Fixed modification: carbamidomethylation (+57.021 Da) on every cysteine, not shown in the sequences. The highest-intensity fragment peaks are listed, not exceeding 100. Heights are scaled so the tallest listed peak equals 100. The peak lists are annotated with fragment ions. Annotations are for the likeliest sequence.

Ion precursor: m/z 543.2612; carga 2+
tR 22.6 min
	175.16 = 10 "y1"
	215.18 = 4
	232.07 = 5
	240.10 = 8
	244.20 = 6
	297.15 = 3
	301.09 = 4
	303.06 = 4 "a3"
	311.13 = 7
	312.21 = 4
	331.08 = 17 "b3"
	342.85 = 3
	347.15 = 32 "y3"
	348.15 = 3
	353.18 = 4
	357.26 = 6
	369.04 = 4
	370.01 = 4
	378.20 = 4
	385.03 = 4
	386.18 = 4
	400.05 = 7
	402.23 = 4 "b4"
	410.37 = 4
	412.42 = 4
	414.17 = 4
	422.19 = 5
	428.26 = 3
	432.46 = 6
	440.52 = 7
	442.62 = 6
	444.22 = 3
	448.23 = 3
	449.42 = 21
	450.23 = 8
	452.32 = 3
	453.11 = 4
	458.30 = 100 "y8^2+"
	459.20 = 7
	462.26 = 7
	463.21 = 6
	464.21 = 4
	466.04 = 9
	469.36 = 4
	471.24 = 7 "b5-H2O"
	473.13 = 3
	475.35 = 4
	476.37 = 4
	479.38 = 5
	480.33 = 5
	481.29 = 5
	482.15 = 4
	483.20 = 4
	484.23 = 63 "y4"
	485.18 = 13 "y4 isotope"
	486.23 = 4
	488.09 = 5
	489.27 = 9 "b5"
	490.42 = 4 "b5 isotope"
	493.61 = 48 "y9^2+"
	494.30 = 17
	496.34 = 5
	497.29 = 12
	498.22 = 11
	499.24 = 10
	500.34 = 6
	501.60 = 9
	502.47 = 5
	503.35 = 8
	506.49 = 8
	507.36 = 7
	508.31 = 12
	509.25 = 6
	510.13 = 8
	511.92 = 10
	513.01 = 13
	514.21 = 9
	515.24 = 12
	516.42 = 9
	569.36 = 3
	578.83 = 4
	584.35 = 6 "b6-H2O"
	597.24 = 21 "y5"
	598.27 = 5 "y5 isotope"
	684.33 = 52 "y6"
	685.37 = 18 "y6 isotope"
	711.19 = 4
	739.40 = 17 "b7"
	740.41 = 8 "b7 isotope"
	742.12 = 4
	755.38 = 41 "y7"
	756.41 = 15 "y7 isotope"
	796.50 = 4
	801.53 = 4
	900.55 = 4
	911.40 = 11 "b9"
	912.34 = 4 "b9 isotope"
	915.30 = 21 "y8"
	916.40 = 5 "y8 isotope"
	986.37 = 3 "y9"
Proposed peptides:
* VACASIHGDR, probability 99%
Modifications: only the fixed ones
Elemental formula: C43H72N16O15S
Calculated mass: 1084.5084 Da
Intensity explained: 54%
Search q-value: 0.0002
Protein: Probable eukaryotic initiation factor 4A (TCDM_00483, V5BS80)
Position in protein: 410-419
Measured neutral mass: 1084.508 Da
Residues whose order the peaks leave open: G8-D9

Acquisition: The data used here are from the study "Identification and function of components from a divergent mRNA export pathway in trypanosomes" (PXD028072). Sample from Trypanosoma cruzi Dm28c. The sample: strain: Dm28c; genotype: wild type. The digestion used trypsin. Which instrument? LTQ Orbitrap XL ETD. The fragment scans are low resolution (about ±0.5 m/z).